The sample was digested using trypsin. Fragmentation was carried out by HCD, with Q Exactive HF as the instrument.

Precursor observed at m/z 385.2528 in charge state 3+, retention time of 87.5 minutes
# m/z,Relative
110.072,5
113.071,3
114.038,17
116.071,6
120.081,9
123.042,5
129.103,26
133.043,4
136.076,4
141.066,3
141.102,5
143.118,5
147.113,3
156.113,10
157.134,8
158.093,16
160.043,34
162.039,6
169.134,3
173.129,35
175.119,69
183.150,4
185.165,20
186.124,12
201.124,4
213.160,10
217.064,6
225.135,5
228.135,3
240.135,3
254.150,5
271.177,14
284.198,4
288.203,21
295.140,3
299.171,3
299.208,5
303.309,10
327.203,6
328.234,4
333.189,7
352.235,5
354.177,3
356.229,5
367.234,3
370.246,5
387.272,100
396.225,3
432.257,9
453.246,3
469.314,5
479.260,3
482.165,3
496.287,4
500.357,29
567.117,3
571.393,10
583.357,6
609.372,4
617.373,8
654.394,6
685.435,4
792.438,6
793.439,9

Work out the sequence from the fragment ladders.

For the precursor at m/z 385.2528 in charge state 3+, the neutral mass is 1152.737 Da.

Beginning at water plus a proton (19.018), read the y ions from the C-terminus:
y1 175.119: +156.101 = R
y2 288.203: +113.084 = L/I
y3 387.272: +99.069 = V
y4 500.357: +113.085 = L/I
y5 571.393: +71.036 = A
y6 685.435: +114.042 = N
Last y -> MH+ (whole peptide): 468.31 = residues left unassigned

b ions read from the N-terminal end; the starting point is a proton (1.007):
b2 186.124: +185.117 = tentatively G + K, order unknown
b4 356.229: +170.105 = tentatively A + V, or G + L/I, order unknown
b5 469.314: +113.085 = L/I
b6 583.357: +114.043 = N
b7 654.394: +71.037 = A

So far the sequence reads <185.117><170.105>LNALVLR, with masses in place of the unread parts. Read L as L or I.

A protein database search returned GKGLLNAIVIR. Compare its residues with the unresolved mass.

185.117: GK, 185.116 by calculation
170.105: GL, 170.106 by calculation
The whole peptide comes to 1152.734 Da, against 1152.737 measured.

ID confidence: almost certain, 99%
Identified fragments:
387.272  y3
175.119  y1
500.357  y4
288.203  y2
185.165  int IV-CO
158.093  y1-NH3
271.177  y2-NH3
186.124  b2
571.393  y5
213.160  int IV
583.357  b6
654.394  b7
356.229  b4
469.314  b5
370.246  y3-NH3
299.208  int KGL
225.135  b3-H2O
284.198  int GLL
328.234  a4
685.435  y6
299.171  int LNA
113.071  b3-H2O++
228.135  int LN